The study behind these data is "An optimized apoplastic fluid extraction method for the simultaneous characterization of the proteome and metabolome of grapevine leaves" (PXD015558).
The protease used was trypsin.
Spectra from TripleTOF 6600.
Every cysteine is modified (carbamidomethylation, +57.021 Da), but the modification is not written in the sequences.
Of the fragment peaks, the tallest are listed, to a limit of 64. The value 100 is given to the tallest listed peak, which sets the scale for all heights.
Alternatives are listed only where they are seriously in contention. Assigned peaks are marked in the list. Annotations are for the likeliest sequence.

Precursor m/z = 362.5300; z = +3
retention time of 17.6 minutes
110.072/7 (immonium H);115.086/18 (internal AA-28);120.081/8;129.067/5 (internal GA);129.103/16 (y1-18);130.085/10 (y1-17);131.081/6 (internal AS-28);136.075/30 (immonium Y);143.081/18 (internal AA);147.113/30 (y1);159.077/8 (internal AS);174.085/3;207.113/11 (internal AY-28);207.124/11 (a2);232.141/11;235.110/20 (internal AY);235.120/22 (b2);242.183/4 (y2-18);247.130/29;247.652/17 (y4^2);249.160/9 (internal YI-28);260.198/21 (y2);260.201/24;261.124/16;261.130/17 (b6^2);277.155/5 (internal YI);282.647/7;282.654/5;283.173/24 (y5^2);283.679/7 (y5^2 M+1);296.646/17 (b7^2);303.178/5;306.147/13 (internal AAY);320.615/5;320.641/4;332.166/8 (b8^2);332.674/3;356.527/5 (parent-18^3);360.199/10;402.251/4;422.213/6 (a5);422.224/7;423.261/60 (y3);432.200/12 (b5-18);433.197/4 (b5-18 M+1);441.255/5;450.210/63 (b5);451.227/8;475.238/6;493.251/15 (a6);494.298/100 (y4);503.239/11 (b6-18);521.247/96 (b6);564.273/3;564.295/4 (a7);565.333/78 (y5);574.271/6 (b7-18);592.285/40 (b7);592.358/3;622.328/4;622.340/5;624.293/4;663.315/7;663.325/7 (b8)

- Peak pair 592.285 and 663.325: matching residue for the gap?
  Delta = 71.040; match: alanine (A) (residue mass 71.037).

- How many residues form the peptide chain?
  11 residues in total.

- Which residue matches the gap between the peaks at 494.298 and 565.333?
  With a residue mass of 71.037, alanine (A) matches the gap of 71.035.

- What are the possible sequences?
  #1 PHASGAAAYIK (prob. 0.98)

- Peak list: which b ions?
  b2, b5, b6, b7 and b8.